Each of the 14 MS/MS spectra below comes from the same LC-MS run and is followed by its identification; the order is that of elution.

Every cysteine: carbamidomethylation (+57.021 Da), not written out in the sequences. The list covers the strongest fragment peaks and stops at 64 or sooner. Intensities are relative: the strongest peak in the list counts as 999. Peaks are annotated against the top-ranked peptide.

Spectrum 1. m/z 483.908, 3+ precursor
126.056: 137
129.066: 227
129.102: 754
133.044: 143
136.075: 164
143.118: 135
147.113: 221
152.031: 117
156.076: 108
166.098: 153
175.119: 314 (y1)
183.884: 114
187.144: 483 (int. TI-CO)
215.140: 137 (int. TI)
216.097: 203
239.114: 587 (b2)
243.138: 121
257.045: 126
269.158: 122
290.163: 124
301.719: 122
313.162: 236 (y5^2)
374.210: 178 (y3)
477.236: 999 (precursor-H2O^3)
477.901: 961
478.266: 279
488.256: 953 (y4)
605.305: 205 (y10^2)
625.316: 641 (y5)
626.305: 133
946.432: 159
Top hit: HTIEENVHNAQR isolated at M+2 (prob. 0.90)
PTMs: none | Measured neutral mass: 1448.702 Da (M+2 peak)

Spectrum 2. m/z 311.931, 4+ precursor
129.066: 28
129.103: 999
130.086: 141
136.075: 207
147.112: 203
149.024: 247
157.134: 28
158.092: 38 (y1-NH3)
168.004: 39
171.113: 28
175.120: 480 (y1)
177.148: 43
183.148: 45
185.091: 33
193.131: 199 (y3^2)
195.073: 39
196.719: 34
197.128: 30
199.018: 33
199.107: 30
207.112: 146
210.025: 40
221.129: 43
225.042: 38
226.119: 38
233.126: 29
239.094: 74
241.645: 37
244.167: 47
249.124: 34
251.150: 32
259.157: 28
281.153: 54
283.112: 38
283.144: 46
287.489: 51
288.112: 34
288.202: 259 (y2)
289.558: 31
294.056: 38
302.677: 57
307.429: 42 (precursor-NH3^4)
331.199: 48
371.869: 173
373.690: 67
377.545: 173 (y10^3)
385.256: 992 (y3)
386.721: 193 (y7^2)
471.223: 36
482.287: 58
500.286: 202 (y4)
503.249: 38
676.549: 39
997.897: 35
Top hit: LKETGSKDPLR isolated at M+1 (prob. 0.99)
PTMs: none | Measured neutral mass: 1243.695 Da (M+1 peak)

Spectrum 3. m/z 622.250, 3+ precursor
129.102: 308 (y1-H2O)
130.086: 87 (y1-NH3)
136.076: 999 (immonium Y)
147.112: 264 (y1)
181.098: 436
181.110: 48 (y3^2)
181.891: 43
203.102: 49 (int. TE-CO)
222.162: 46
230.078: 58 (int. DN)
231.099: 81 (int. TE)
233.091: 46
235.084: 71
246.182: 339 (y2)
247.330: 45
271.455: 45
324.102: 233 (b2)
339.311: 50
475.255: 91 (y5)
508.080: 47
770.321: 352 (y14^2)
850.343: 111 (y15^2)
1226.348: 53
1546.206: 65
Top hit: YCTEMKDNCGEGGDVK isolated at M+2 (prob. 0.90)
PTMs: only the fixed ones | Measured neutral mass: 1863.728 Da (M+2 peak)

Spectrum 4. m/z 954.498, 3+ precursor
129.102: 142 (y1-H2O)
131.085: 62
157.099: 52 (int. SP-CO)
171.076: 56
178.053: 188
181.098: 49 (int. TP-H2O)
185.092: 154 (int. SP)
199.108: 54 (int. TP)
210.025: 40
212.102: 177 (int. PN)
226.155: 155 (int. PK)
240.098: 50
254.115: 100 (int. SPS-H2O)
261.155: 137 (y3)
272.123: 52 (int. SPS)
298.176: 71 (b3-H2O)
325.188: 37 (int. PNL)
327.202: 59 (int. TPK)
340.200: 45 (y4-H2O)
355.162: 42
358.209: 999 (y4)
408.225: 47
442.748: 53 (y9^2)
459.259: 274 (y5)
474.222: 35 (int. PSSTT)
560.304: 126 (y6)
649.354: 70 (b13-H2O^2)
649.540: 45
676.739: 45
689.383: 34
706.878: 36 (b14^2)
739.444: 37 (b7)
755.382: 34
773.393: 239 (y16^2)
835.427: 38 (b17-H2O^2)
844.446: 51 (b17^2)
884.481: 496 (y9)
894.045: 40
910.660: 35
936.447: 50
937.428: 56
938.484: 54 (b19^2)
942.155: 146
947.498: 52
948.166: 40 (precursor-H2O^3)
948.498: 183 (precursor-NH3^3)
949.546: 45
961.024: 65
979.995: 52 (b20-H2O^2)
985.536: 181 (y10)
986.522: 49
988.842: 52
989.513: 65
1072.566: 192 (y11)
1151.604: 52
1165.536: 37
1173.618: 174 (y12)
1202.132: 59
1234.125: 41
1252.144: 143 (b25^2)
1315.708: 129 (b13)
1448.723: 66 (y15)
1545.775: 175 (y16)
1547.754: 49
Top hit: LTTPKPTISTSTSPSSTTSTPNLTTPGGK isolated at M+1 (prob. 0.90)
PTMs: none | Measured neutral mass: 2860.472 Da (M+1 peak)

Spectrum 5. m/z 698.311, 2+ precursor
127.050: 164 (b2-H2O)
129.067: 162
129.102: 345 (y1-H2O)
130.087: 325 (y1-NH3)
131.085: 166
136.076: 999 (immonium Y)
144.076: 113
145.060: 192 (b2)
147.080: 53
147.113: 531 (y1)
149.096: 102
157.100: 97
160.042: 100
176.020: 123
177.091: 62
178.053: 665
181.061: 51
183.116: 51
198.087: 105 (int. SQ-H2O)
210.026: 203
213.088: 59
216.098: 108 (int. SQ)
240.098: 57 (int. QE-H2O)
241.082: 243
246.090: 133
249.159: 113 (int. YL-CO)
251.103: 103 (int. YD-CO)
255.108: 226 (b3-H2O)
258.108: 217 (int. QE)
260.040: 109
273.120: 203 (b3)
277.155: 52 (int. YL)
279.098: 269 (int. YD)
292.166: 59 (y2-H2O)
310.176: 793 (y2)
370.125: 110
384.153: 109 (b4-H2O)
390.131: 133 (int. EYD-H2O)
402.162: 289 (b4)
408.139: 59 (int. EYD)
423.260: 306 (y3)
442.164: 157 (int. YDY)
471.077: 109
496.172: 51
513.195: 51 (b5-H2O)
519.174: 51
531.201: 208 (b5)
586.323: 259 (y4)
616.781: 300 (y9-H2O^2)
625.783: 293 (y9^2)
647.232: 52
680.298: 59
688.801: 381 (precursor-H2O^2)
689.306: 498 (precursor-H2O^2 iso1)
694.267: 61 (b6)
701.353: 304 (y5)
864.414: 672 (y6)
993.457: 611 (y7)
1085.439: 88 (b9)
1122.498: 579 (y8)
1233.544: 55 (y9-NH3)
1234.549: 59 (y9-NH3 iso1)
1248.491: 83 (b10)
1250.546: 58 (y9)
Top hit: GSQEEYDYLYK isolated at M+1 (prob. 0.99)
PTMs: none | Measured neutral mass: 1394.607 Da (M+1 peak)

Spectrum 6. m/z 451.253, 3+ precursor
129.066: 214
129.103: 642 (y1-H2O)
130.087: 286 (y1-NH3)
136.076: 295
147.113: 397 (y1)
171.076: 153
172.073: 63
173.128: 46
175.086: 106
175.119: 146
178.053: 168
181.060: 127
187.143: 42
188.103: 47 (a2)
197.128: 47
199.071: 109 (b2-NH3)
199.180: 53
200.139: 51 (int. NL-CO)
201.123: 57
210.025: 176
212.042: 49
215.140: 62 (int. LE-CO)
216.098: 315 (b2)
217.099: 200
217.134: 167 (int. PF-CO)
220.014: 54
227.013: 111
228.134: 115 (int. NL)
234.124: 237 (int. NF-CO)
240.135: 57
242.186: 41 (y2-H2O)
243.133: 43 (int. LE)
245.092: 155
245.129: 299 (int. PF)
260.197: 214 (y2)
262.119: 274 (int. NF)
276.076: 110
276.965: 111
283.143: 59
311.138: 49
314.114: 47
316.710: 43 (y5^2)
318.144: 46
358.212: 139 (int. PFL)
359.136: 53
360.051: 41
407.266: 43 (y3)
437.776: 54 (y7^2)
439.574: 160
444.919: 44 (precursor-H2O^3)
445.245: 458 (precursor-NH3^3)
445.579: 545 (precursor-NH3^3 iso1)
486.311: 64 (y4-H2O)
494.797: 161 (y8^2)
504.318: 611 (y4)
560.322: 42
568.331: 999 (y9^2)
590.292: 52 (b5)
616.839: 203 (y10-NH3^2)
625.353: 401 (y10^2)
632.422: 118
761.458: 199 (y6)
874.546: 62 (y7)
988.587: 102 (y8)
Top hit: TNFNLEKPFLK isolated at M+1 (prob. 0.99)
PTMs: none | Measured neutral mass: 1350.737 Da (M+1 peak)

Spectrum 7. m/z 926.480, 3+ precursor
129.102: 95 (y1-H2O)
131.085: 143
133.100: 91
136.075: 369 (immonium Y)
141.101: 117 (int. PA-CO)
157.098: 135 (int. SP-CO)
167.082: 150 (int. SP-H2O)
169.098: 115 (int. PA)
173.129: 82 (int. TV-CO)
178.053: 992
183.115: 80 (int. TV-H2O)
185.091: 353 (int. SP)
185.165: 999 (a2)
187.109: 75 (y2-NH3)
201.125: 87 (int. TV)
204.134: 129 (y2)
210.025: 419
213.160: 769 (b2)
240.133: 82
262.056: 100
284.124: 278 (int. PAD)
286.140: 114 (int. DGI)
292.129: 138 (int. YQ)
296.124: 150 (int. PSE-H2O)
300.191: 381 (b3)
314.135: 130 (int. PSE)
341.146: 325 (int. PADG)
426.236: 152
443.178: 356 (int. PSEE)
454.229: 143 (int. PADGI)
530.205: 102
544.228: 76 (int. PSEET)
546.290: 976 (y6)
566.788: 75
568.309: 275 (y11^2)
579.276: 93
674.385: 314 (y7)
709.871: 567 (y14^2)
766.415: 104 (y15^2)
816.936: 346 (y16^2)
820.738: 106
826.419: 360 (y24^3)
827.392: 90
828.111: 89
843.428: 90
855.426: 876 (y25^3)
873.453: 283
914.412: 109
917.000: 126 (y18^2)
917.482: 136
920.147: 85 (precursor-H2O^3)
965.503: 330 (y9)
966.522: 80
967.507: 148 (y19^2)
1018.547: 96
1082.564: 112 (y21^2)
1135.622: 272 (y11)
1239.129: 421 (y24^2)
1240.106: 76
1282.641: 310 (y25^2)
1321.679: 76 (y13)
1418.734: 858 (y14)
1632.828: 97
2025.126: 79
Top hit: LVSPSEETTTVTLPADGIYQKPSSAGK isolated at M+1 (prob. 0.99)
PTMs: none | Measured neutral mass: 2776.418 Da (M+1 peak)

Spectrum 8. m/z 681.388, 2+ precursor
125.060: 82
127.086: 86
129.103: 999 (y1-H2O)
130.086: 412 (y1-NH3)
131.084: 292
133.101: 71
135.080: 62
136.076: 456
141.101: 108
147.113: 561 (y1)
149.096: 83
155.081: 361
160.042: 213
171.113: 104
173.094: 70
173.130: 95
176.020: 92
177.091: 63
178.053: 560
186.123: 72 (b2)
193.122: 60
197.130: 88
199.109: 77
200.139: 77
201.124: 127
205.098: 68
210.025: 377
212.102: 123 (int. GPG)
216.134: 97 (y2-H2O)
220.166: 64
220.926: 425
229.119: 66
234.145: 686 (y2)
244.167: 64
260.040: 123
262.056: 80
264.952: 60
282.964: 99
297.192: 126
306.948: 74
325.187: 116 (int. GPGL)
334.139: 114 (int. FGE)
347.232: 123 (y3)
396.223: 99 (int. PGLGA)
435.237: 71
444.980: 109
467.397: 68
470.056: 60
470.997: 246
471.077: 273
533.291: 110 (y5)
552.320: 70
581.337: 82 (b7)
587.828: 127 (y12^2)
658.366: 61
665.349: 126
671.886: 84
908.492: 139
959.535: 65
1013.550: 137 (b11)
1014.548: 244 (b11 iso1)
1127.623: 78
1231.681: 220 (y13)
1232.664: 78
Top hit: KGPGLGAVFGELSK isolated at M+2 (prob. 0.99)
PTMs: none | Measured neutral mass: 1360.761 Da (M+2 peak)

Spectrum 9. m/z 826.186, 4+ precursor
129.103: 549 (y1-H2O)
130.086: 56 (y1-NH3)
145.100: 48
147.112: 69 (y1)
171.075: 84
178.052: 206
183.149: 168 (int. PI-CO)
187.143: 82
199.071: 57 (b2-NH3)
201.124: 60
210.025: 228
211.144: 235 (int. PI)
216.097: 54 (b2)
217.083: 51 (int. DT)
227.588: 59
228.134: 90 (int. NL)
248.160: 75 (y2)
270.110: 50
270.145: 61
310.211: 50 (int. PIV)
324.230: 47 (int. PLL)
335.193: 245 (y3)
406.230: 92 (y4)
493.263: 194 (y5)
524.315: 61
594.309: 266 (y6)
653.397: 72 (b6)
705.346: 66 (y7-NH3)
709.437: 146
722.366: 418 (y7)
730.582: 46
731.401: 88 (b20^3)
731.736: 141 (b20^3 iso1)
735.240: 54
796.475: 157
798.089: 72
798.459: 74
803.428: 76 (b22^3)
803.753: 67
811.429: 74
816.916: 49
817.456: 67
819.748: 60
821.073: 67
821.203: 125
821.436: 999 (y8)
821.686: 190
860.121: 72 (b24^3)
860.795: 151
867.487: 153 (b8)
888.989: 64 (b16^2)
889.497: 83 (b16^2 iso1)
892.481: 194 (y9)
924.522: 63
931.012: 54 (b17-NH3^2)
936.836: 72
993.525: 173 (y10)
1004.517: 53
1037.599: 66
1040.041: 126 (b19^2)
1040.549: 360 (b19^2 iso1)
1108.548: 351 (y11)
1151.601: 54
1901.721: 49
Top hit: NTKPIVVDIDDKPLLDTSNLDTAVQTSASTK isolated at M+2 (prob. 0.95)
PTMs: none | Measured neutral mass: 3300.715 Da (M+2 peak)

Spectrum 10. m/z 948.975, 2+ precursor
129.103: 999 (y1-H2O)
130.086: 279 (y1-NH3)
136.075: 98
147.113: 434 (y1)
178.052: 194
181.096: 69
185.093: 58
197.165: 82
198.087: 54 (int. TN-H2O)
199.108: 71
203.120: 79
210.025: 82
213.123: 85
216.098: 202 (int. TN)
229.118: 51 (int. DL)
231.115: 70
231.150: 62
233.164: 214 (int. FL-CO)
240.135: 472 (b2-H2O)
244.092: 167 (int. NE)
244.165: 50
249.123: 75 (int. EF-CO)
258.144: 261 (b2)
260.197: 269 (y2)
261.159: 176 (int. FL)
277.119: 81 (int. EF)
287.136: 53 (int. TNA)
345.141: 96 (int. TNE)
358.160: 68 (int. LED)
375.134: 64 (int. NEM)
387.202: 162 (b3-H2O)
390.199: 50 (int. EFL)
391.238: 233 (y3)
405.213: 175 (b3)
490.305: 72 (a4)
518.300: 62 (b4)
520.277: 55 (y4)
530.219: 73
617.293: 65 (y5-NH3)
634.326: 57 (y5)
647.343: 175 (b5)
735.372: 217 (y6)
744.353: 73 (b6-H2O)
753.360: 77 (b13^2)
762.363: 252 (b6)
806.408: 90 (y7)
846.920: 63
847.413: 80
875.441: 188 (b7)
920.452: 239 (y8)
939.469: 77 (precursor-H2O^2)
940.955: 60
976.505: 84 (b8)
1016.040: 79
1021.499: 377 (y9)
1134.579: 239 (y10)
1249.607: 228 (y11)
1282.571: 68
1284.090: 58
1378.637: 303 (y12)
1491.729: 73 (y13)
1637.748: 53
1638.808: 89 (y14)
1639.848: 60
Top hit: KEFLEDLTNATNEMIK isolated at M+1 (prob. 0.98)
PTMs: none | Measured neutral mass: 1895.935 Da (M+1 peak)

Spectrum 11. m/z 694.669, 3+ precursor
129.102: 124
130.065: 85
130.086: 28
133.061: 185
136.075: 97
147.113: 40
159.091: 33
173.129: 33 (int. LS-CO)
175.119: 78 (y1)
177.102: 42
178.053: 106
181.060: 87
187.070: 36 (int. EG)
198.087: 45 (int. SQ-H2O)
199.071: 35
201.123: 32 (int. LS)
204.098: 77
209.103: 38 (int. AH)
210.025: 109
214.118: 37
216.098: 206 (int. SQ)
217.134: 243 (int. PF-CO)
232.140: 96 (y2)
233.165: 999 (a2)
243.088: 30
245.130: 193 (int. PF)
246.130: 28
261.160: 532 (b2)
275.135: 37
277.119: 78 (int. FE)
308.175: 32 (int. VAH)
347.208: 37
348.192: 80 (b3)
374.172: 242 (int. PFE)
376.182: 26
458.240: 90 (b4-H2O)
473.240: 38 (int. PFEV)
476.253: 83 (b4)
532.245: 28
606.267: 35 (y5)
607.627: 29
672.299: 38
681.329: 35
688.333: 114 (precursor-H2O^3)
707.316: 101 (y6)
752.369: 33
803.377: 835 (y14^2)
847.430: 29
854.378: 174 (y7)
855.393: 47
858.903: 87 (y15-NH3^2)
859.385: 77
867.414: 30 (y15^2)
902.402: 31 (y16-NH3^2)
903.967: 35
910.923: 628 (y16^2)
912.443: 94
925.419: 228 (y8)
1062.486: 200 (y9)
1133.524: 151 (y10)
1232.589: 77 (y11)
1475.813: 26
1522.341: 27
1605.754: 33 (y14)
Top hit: FLSQPFEVAHAFTNMEGR isolated at M+1 (prob. 0.99)
PTMs: none | Measured neutral mass: 2080.985 Da (M+1 peak)

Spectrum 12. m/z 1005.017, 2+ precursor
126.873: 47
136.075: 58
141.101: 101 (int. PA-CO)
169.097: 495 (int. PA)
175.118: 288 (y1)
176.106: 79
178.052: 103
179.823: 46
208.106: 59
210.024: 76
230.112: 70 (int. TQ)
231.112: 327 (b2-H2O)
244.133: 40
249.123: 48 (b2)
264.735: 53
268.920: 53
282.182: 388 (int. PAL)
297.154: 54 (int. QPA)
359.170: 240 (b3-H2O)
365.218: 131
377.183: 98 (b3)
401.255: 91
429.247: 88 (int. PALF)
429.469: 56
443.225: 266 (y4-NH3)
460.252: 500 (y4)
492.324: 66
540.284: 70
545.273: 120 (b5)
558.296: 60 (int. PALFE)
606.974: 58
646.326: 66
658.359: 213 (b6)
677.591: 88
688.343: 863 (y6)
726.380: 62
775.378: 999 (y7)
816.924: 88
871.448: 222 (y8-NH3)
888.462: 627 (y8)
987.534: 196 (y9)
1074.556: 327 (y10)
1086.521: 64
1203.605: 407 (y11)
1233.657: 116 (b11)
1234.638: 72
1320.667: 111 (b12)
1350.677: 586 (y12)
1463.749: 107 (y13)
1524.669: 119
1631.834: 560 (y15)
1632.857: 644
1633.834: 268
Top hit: FTQPALFESVLSPMPSTR isolated at M+1 (prob. 0.99)
PTMs: none | Measured neutral mass: 2008.019 Da (M+1 peak)

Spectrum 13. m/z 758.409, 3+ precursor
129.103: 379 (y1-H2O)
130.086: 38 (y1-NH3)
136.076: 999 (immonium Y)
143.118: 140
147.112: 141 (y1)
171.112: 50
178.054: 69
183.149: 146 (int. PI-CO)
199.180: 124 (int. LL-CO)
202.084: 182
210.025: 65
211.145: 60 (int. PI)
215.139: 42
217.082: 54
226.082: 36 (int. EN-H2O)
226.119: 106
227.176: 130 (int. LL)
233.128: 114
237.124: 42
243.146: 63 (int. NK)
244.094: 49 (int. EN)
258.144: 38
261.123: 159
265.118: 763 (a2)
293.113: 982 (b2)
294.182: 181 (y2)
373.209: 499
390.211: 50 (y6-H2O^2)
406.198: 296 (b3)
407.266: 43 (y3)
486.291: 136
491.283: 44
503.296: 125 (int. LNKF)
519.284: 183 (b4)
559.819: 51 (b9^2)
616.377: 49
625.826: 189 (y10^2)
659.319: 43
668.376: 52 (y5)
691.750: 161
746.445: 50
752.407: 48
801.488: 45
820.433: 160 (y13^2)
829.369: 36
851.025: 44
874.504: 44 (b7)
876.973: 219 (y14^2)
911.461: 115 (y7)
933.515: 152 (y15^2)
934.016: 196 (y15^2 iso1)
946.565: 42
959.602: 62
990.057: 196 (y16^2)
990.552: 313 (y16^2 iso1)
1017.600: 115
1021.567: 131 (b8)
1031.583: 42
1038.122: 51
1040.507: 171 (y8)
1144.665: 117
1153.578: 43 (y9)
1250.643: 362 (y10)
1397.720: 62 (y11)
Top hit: YELLLNKFPIENENFLFK isolated at M+2 (prob. 0.99)
PTMs: none | Measured neutral mass: 2272.205 Da (M+2 peak)

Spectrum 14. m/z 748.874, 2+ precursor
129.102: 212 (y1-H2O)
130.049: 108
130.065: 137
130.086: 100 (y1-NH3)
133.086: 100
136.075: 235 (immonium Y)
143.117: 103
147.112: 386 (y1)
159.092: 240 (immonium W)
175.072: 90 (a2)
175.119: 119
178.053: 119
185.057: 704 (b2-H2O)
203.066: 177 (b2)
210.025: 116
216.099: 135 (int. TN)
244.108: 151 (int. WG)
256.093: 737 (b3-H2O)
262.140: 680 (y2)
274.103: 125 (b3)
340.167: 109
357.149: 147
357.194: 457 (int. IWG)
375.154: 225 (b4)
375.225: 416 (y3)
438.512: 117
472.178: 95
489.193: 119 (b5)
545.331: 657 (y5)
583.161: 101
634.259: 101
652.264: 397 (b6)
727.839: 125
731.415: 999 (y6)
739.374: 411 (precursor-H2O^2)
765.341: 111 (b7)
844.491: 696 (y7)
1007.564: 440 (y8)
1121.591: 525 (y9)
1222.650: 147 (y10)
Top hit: DSATNYIWGLLDK isolated at M+1 (prob. 0.99)
PTMs: none | Measured neutral mass: 1495.733 Da (M+1 peak)

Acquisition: Sample organism: Dictyostelium discoideum. The sample: strain: AX3; genotype: wild type; treatment: immunoprecipitation with anti-O-Ser-fucose antibody; extract: anti-FOS immunoprecipitate. Cleavage enzyme: trypsin. The mass spectrometer used was Q Exactive Plus, with HCD as the fragmentation method.